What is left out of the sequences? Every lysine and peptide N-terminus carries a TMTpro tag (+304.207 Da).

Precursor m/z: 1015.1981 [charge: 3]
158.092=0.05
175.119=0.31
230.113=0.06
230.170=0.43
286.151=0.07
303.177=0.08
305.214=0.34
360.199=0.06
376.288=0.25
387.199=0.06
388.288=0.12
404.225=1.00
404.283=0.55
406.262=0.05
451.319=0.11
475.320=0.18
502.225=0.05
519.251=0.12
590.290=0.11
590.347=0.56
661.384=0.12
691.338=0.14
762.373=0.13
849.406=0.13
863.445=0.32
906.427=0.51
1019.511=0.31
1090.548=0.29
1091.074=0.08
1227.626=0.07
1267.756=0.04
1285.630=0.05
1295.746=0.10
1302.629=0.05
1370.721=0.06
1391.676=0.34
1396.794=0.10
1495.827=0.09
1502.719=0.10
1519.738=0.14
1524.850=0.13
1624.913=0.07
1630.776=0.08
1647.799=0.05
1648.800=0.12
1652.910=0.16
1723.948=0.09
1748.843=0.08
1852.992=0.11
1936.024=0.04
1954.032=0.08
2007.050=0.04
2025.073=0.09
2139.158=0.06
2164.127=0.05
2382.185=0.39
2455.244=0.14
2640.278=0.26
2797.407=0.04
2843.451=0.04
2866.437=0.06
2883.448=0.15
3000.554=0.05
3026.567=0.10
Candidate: VADASDKTQQAETALGSATADTQR, probability 0.99
Mods: only the fixed ones
Precursor mass error: +0.3 ppm
Cleavages seen: 22 of 23
From protein: Laminin subunit gamma-2 (Lamc2, Q61092)
Organism: Mus musculus
Order not fixed by the main ion series: S5-D6
Labelled peaks:
175.119  y(1)
303.177  y(2)
404.225  y(3)
519.251  y(4)
590.290  y(5)
691.338  y(6)
762.373  y(7)
849.406  y(8)
906.427  y(9)
1019.511  y(10)
1090.548  y(11)
1391.676  y(14)
1519.738  y(15)
1647.799  y(16)
1748.843  y(17)
1091.074  y(18)^2
1227.626  y(21)^2
404.283  b(1)
475.320  b(2)
590.347  b(3)
661.384  b(4)
863.445  b(6)
1295.746  b(7)
1396.794  b(8)
1524.850  b(9)
1652.910  b(10)
1723.948  b(11)
1852.992  b(12)
1954.032  b(13)
2025.073  b(14)
158.092  y(1)-17
286.151  y(2)-17
387.199  y(3)-17
502.225  y(4)-17
1302.629  y(13)-18
1502.719  y(15)-17
1630.776  y(16)-17
2164.127  y(18)-17
1936.024  b(13)-18
2007.050  b(14)-18
376.288  a(1)
1267.756  a(7)
1624.913  a(10)
230.113  TQ internal
305.214  whole tag

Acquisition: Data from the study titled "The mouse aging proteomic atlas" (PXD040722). Sample source (organism): Mus musculus. The sample: strain: C57BL/6J; genotype: wild type; mixed in run: ages 6, 15, 24 and 30 months. enzyme=trypsin. MS/MS acquired on Orbitrap Fusion Lumos.